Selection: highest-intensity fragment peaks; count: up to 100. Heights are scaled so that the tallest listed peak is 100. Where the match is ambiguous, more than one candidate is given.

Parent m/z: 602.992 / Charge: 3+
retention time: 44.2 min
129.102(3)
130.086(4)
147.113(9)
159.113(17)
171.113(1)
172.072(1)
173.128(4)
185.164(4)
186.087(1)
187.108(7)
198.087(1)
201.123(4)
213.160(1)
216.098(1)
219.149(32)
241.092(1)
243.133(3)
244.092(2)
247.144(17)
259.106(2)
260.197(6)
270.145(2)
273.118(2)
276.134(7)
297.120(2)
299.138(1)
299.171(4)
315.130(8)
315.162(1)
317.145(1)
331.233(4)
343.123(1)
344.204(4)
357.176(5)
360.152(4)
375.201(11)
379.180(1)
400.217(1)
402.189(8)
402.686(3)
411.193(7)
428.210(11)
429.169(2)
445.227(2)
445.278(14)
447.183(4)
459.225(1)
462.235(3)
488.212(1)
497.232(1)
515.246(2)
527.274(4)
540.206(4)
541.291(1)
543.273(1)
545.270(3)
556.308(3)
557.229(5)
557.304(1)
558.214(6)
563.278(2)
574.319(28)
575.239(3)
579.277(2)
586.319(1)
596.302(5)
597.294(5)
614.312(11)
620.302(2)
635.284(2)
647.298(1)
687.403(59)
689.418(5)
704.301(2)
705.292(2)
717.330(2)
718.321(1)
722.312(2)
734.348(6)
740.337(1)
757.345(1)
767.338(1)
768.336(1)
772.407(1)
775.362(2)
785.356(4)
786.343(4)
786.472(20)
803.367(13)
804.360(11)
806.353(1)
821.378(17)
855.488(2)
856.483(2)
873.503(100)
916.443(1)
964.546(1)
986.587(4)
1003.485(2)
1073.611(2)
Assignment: VFQSTGNSISVIENAIK (confident)
Matched intensity: 75%; Cleavages seen: 15 of 16; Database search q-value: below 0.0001; Precursor neutral mass: 1805.954 Da
Annotated peaks: 873.503 [y8]; 687.403 [y6]; 219.149 [a2]; 574.319 [y5]; 786.472 [y7]; 159.113 [internal SV-CO]; 821.378 [b8]; 247.144 [b2]; 445.278 [y4]; 803.367 [b8-H2O]; 375.201 [b3]; 147.113 [y1]; 315.130 [internal ENA]; 276.134 [internal FQ]; 187.108 [internal SV]; 734.348 [b7]; 260.197 [y2]; 357.176 [internal IEN]; 173.128 [internal SI-CO]; 344.204 [y6++]; 299.171 [internal NAI]; 331.233 [y3]; 986.587 [y9]; 201.123 [internal SI]; 130.086 [y1-NH3]; 360.152 [internal STGN]; 185.164 [internal VI-CO]; 545.270 [b5-H2O]; 462.235 [b4]; 129.102 [y1-H2O]; 243.133 [internal IE]; 556.308 [y5-H2O]; 1073.611 [y10]; 856.483 [y8-NH3]; 273.118 [internal TGN]; 563.278 [b5]; 1003.485 [b10-H2O]; 297.120 [internal ENA-H2O]; 244.092 [internal EN]; 620.302 [b6]; 855.488 [y8-H2O]; 216.098 [internal QS]; 772.407 [y15-NH3++]; 198.087 [internal QS-H2O]; 213.160 [internal VI]; 186.087 [internal NA]; 317.145 [internal QST]; 916.443 [b9-H2O]; 172.072 [internal GN]

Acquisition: Organism(s): Nezara viridula. Conditions of this sample: material: salivary glands; sex and stage: mature female; extract: soluble protein extract, trypsin digest. The proteins had been digested by trypsin. MS used: Q Exactive Plus.